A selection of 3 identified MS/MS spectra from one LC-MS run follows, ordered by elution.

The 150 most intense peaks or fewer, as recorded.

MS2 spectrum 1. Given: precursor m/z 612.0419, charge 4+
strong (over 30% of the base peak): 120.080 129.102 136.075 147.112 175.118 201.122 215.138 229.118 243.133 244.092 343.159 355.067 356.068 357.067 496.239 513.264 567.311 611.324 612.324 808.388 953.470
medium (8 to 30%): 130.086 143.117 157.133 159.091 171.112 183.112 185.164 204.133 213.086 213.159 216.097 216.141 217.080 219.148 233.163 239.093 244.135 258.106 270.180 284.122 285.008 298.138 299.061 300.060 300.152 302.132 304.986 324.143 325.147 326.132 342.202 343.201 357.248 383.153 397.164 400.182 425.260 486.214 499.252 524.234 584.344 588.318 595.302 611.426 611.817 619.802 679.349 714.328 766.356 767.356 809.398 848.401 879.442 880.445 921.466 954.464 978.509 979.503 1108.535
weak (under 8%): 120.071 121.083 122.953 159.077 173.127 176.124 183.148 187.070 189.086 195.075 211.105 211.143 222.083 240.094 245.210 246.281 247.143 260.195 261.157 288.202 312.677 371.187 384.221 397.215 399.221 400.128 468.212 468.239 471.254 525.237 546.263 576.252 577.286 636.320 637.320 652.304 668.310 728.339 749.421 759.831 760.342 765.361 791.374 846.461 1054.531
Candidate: EVDAALDIVSETM(+15.99)TPMHYHLR at M+1 (very high)
Mods: oxidation on M13
Species: Mus musculus
Identified fragments:
* 136.075 = Imm-Y
* 175.118 = y1
* 176.124 = y1 isotope
* 201.122 = a2
* 211.105 = b2-H2O
* 229.118 = b2
* 288.202 = y2
* 326.132 = b3-H2O
* 397.164 = b4-H2O
* 425.260 = y3
* 468.212 = b5-H2O
* 486.214 = b5
* 588.318 = y4
* 714.328 = b7
* 759.831 = y12++
* 953.470 = y7
* 1054.531 = y8
* 1108.535 = y19++

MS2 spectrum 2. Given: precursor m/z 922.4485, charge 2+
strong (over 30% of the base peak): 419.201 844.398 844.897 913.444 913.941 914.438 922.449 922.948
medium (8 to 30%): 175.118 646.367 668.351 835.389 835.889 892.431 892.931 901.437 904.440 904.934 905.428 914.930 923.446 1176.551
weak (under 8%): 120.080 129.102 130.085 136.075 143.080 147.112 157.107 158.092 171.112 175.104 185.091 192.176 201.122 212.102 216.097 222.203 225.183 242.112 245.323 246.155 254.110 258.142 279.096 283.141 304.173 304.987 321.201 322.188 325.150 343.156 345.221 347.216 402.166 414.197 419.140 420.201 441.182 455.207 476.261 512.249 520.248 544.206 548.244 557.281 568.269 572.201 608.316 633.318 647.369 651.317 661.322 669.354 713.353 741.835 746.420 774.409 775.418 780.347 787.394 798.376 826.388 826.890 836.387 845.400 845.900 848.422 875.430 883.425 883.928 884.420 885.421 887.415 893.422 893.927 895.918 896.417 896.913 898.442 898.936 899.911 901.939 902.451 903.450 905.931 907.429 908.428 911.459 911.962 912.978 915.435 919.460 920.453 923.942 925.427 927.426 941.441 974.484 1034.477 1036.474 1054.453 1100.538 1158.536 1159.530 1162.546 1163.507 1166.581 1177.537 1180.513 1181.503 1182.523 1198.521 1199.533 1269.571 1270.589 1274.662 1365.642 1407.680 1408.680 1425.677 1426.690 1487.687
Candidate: RFDEILEASDGIMVAR + a sodium ion in place of a proton (+21.982 Da) (site open) (high)
Species: Mus musculus
Identified fragments:
* 120.080 = Imm-F
* 157.107 = y1-H2O
* 158.092 = y1-NH3
* 171.112 = int. GI
* 175.118 = y1
* 246.155 = y2
* 304.173 = b2
* 345.221 = y3
* 419.201 = b3
* 420.201 = b3 isotope
* 476.261 = y4
* 520.248 = a4
* 548.244 = b4
* 646.367 = y6
* 647.369 = y6 isotope
* 661.322 = b5
* 713.353 = y13++
* 741.835 = b13-NH3++
* 774.409 = b6
* 775.418 = b6 isotope
* 826.388 = b15-H2O++
* 826.890 = b15-H2O++ isotope
* 835.389 = b15++
* 835.889 = b15++ isotope
* 836.387 = b15++ 2nd isotope
* 844.398 = y15++
* 844.897 = y15++ isotope
* 845.400 = y15++ 2nd isotope
* 845.900 = y15++ 3rd isotope
* 903.450 = b7
* 913.444 = precursor-H2O++
* 913.941 = precursor-NH3++
* 914.438 = precursor-NH3++ isotope
* 922.449 = precursor++
* 922.948 = precursor++ isotope
* 923.446 = precursor++ 2nd isotope
* 923.942 = precursor++ 3rd isotope
* 941.441 = y9
* 974.484 = b8
* 1180.513 = b10-H2O
* 1198.521 = b10
* 1199.533 = b10 isotope
* 1407.680 = y13-H2O
* 1408.680 = y13-H2O isotope
* 1425.677 = y13
* 1426.690 = y13 isotope

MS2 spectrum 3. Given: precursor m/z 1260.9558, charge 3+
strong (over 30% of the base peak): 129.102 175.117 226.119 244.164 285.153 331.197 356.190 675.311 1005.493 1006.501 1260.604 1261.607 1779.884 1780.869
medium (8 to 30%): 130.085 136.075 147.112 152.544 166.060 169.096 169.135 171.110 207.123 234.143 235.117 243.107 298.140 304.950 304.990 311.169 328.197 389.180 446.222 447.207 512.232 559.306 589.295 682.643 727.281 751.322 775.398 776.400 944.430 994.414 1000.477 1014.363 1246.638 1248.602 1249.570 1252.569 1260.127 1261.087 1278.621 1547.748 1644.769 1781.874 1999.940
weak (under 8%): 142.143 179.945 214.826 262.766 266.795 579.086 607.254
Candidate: LGNAPAEVDEEGKDINPHIPQYISSVPWYIDPSK at M+2 (high)
Mods: none
Species: Mus musculus
Identified fragments:
* 129.102 = y1-H2O
* 130.085 = y1-NH3
* 136.075 = Imm-Y
* 147.112 = y1
* 169.096 = int. AP
* 171.110 = b2
* 207.123 = int. PH-CO
* 226.119 = int. PQ
* 234.143 = y2
* 235.117 = int. PH
* 243.107 = int. GNA
* 285.153 = b3
* 298.140 = int. PAE
* 328.197 = a4
* 331.197 = y3
* 356.190 = b4
* 389.180 = int. PQY
* 446.222 = y4
* 512.232 = int. PAEVD
* 559.306 = y5
* 589.295 = int. PQYIS
* 675.311 = int. PWYID
* 1000.477 = b19++
* 1005.493 = y8
* 1006.501 = y8 isotope
* 1278.621 = y11
* 1779.884 = y15
* 1999.940 = b19

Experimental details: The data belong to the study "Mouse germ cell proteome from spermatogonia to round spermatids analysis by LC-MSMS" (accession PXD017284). Taxonomy: Mus musculus. Experimental condition: material: male germ cells; fraction: fraction 2. Proteolysis was carried out with trypsin. Instrument used: Q Exactive HF. Fragmentation used: HCD.